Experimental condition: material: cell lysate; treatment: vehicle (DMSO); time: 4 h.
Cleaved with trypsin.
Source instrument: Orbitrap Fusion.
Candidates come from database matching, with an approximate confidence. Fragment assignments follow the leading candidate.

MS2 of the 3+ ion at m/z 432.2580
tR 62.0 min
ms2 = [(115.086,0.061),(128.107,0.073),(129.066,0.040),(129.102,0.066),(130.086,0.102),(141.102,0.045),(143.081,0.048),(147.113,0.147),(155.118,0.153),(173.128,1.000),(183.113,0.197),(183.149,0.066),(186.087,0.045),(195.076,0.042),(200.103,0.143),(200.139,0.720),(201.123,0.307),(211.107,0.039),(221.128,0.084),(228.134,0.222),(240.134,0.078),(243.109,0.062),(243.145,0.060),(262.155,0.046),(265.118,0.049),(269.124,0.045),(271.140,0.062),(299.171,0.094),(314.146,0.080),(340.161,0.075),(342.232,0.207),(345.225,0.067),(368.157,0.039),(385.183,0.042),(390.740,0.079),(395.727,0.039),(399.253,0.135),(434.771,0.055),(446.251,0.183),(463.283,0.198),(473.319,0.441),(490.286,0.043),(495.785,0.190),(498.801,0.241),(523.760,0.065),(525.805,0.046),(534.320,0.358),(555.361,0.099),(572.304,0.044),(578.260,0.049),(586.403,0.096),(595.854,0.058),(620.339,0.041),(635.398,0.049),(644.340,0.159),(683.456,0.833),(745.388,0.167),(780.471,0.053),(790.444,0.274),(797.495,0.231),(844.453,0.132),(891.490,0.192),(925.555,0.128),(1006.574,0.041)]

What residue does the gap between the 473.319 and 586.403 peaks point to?
Measured gap 113.084 versus residue mass 113.084: a match to leucine or isoleucine (L/I).

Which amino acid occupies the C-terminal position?
K (lysine).

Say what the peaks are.
147.11,y1
473.32,y4
586.40,y5
683.46,y6
342.23,y6^2
797.50,y7
399.25,y7^2
434.77,y8^2
925.56,y9
463.28,y9^2
498.80,y10^2
534.32,y11^2
228.13,b2
299.17,b3
129.10,y1-H2O
130.09,y1-NH3
780.47,y7-NH3
390.74,y7-NH3^2
490.29,y10-NH3^2
525.81,y11-NH3^2
211.11,b2-NH3
200.14,a2
115.09,internal AA-CO
129.07,internal AG
143.08,internal AA
186.09,internal AN
200.10,internal AAG
243.11,internal GAN
271.14,internal AAGA
314.15,internal AGAN
340.16,internal GANP

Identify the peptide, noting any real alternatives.
NLAAGANPIGLRK
Certainty: 0.99

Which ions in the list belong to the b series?
b2 and b3.